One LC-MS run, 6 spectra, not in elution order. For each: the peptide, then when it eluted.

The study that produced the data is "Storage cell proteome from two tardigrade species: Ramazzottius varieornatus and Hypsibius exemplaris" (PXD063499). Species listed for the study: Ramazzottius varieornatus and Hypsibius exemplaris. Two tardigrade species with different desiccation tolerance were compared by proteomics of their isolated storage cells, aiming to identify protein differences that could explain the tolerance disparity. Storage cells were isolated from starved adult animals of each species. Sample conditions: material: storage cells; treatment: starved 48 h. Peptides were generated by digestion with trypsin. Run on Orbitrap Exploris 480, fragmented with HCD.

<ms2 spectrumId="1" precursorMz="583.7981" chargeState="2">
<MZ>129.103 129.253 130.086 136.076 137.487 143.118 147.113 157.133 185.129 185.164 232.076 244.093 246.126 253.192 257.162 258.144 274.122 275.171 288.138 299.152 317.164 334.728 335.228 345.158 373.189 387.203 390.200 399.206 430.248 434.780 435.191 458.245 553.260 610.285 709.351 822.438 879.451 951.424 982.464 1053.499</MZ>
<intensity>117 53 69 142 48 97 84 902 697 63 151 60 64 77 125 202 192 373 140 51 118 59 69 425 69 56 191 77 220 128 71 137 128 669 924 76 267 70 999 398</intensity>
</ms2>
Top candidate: LACGIVGYDQK - 99%
Assignments: {"y1-H2O": 129.10, "y1-NH3": 130.09, "immonium Y": 136.08, "y1": 147.11, "a2": 157.13, "b2": 185.13, "int. ACG": 232.08, "int. DQ": 244.09, "y2-H2O": 257.16, "y2-NH3": 258.14, "int. CGI": 274.12, "y2": 275.17, "b3": 288.14, "a4": 317.16, "b4": 345.16, "int. CGIV": 373.19, "y3": 390.20, "a5": 430.25, "b5": 458.25, "y4": 553.26, "y5": 610.29, "y6": 709.35, "y7": 822.44, "y8": 879.45, "y9": 982.46, "y10": 1053.50}
Eluted at 78.1 min

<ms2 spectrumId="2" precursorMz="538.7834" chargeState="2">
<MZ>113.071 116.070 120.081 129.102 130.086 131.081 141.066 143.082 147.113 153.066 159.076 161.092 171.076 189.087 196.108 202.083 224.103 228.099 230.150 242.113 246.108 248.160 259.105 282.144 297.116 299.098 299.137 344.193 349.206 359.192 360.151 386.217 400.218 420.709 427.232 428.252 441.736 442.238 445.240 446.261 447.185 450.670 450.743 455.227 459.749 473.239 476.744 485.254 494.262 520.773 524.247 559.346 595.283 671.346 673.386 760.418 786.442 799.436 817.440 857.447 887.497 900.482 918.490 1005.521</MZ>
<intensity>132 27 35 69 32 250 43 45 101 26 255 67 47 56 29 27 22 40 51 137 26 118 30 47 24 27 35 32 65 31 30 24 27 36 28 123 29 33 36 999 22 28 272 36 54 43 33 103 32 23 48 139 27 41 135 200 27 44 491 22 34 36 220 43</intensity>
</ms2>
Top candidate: ASTGSNIPTTK - 99%
Assignments: {"y1-H2O": 129.10, "y1-NH3": 130.09, "a2": 131.08, "b2-H2O": 141.07, "y1": 147.11, "b2": 159.08, "int. ST-CO": 161.09, "int. ST-H2O": 171.08, "int. ST": 189.09, "int. SN": 202.08, "int. STG-H2O": 228.10, "y2-H2O": 230.15, "b3-H2O": 242.11, "int. STG": 246.11, "y2": 248.16, "int. GSN": 259.11, "b4-H2O": 299.14, "y3": 349.21, "int. TGSN": 360.15, "y8-H2O^2+": 400.22, "y4-H2O": 428.25, "y4": 446.26, "y9-H2O^2+": 450.74, "y9^2+": 459.75, "y10-H2O^2+": 494.26, "y5": 559.35, "y6": 673.39, "y7": 760.42, "y8-H2O": 799.44, "y8": 817.44, "y9-H2O": 900.48, "y9": 918.49, "y10": 1005.52}
Eluted at 23.5 min

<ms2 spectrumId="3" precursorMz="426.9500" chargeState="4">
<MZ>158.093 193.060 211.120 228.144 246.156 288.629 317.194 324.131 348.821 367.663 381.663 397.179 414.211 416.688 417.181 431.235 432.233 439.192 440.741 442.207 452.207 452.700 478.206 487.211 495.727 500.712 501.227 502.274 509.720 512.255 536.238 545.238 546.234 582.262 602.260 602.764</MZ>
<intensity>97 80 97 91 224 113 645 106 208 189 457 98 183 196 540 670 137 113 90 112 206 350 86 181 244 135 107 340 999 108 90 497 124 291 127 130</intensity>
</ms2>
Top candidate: ADHAETHAANANANARA - 99%
Assignments: {"y2-H2O": 228.14, "y2": 246.16, "y3": 317.19, "b3": 324.13, "b7^2+": 381.66, "y4-NH3": 414.21, "b8^2+": 417.18, "y4": 431.24, "int. HAET": 439.19, "b9^2+": 452.70, "b15^3+": 487.21, "b10-H2O^2+": 500.71, "y5": 502.27, "b10^2+": 509.72, "b11-H2O^2+": 536.24, "b11^2+": 545.24, "b12^2+": 602.26, "b12^2+ 13C": 602.76}
Eluted at 12.4 min

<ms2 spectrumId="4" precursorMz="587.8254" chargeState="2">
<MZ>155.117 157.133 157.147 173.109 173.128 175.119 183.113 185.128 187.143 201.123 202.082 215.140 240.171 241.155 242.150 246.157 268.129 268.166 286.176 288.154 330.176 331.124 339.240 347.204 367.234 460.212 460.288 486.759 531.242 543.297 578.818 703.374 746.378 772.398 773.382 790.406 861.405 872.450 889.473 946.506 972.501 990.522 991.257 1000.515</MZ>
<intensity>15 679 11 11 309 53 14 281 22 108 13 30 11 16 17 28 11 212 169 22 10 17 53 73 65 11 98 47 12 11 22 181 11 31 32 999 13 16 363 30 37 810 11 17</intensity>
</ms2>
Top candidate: AITVSNELTAR - 99%
Assignments: {"a2": 157.13, "int. TV-CO": 173.13, "y1": 175.12, "int. TV-H2O": 183.11, "b2": 185.13, "int. IT-CO": 187.14, "int. TV": 201.12, "int. SN": 202.08, "int. IT": 215.14, "y2": 246.16, "b3-H2O": 268.17, "b3": 286.18, "int. TVS": 288.15, "y3-NH3": 330.18, "int. SNE": 331.12, "y3": 347.20, "b4-H2O": 367.23, "y4": 460.29, "y9-H2O^2+": 486.76, "y10-H2O^2+": 543.30, "p-H2O^2+": 578.82, "y6": 703.37, "y7-H2O": 772.40, "y7-NH3": 773.38, "y7": 790.41, "y8-NH3": 872.45, "y8": 889.47, "y9": 990.52}
Eluted at 55.4 min

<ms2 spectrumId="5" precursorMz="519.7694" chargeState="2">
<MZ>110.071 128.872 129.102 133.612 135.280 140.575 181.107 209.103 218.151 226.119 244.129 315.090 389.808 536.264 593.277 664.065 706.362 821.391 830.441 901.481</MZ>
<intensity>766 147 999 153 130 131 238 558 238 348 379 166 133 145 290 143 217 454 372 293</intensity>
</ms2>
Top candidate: HAAQQGIDKA - 99%
Assignments: {"immonium H": 110.07, "a2": 181.11, "b2": 209.10, "y2": 218.15, "int. DK": 244.13, "b5": 536.26, "b6": 593.28, "b7": 706.36, "b8": 821.39, "y8": 830.44, "y9": 901.48}
Eluted at 11.9 min

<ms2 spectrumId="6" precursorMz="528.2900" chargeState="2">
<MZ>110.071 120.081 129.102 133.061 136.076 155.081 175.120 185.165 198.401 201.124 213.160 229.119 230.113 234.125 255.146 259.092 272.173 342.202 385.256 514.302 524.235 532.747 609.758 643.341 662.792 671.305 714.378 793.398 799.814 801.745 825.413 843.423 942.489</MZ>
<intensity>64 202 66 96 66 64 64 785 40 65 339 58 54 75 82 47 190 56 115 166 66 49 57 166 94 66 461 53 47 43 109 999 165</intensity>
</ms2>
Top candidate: LVEAEEIPR - 99%
Assignments: {"y1": 175.12, "a2": 185.17, "int. VE-CO": 201.12, "b2": 213.16, "int. VE": 229.12, "y2-NH3": 255.15, "int. EE": 259.09, "y2": 272.17, "b3": 342.20, "y3": 385.26, "y4": 514.30, "y5": 643.34, "y6": 714.38, "y7-H2O": 825.41, "y7": 843.42, "y8": 942.49}
Eluted at 52.2 min